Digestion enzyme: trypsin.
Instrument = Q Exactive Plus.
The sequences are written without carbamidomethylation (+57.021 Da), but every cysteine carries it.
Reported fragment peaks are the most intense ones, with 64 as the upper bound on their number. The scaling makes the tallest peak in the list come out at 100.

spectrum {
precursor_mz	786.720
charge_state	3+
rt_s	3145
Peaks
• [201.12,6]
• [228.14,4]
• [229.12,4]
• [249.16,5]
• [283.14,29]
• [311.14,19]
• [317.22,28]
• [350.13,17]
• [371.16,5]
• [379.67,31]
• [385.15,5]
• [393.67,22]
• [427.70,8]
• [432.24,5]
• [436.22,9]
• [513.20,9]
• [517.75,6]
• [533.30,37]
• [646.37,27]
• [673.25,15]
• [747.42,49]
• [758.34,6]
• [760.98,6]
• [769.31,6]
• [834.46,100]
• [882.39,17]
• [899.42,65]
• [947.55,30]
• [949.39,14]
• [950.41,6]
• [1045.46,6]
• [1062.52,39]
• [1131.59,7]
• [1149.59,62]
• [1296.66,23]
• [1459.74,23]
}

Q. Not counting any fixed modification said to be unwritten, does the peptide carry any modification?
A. No modifications to list.

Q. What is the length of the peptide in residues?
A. Number of residues: 20.

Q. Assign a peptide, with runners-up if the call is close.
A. FCHNNLIYFSDLSTLTDGIK
Probability: 0.99

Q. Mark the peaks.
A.
mz,ion
317.22,y3+
432.24,y4+
533.30,y5+
646.37,y6+
747.42,y7+
834.46,y8+
947.55,y9+
1149.59,y11+
1296.66,y12+
1459.74,y13+
673.25,b5+
393.67,b6++
899.42,b7+
1131.59,y11-H2O+
769.31,b6-NH3+
385.15,b6-NH3++
882.39,b7-NH3+
1045.46,b8-NH3+
201.12,int. LS
229.12,int. DL
283.14,int. YF-CO
311.14,int. YF
350.13,int. FSD
513.20,int. YFSD

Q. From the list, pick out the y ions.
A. y3, y4, y5, y6, y7, y8, y9, y11, y12 and y13.